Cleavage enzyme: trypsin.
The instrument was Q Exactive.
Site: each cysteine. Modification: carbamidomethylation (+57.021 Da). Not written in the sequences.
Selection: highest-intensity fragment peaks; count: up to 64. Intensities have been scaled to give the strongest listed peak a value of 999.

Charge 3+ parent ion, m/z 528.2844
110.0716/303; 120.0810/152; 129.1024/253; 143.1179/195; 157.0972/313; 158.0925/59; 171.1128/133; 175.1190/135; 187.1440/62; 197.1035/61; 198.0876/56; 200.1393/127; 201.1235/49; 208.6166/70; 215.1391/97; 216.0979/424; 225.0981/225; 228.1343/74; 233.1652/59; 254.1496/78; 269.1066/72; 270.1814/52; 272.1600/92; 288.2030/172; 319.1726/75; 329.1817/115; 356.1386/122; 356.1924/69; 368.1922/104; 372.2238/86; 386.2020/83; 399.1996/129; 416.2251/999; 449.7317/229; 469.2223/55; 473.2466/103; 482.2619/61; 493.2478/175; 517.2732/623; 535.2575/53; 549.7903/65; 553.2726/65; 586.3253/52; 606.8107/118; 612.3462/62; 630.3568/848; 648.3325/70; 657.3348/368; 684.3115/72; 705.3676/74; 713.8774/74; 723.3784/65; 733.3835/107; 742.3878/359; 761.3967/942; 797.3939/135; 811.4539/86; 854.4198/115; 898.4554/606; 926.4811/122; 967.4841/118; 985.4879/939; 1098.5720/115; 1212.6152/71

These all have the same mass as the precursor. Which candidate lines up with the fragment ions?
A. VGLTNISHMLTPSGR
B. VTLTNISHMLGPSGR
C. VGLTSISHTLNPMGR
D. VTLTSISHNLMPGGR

Best fit: A

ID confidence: 99%
Peak identities:
416.2251  y4
761.3967  y7
985.4879  y9
630.3568  y6
517.2732  y5
898.4554  y8
216.0979  TN internal
657.3348  y12 2+
742.3878  y14 2+
157.0972  b2
110.0716  H immonium
129.1024  a2
449.7317  y8 2+
225.0981  SH internal
143.1179  GL-CO internal
493.2478  y9 2+
175.1190  y1
171.1128  GL internal
399.1996  y4-NH3
200.1393  NI-CO internal
356.1386  SHM internal
606.8107  y11 2+
967.4841  y9-H2O
329.1817  LTN internal
1098.5720  y10
733.3835  y14-H2O 2+
215.1391  LT internal
272.1600  GLT internal
386.2020  GLTN internal
254.1496  GLT-H2O internal
319.1726  y3
705.3676  y13-NH3 2+
713.8774  y13 2+
228.1343  NI internal
269.1066  HM internal
1212.6152  y11
208.6166  y4 2+
648.3325  y12-H2O 2+
549.7903  y10 2+
612.3462  y6-H2O
187.1440  LT-CO internal
197.1035  SH-CO internal
158.0925  y1-NH3
198.0876  TN-H2O internal
469.2223  ISHM internal
270.1814  b3
201.1235  IS internal